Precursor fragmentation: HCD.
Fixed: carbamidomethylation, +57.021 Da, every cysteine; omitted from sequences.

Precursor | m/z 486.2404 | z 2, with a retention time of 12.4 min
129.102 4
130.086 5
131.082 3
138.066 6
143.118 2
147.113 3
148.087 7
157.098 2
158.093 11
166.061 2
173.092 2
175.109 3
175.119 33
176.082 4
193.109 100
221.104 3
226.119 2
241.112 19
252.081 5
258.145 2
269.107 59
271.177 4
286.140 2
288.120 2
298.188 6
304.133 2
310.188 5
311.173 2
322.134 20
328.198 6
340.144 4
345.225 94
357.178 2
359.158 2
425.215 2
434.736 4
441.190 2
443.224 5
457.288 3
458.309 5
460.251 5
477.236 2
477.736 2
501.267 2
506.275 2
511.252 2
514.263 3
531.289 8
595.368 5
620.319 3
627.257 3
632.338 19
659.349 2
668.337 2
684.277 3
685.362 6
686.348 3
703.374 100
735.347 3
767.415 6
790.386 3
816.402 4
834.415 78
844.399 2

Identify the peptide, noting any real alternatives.
- HMATADGLR	high, 99%

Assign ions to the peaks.
ion	m/z
y7	703.37
y3	345.23
y8	834.42
b2	269.11
y1	175.12
b3-H2O	322.13
y6	632.34
a2	241.11
y1-NH3	158.09
y5	531.29
y3-NH3	328.20
y7-H2O	685.36
y4-NH3	443.22
y4	460.25
y2-NH3	271.18
b3	340.14
y8-H2O	816.40
y7-NH3	686.35
b7	684.28
b6	627.26
y5-NH3	514.26
internal TAD	288.12
internal ATAD	359.16
internal DGL	286.14
internal MAT	304.13
precursor-H2O++ isotope	477.74
internal AT	173.09
b4	441.19
precursor-H2O++	477.24
internal ADGL	357.18

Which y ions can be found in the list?
y1, y3, y4, y5, y6, y7 and y8.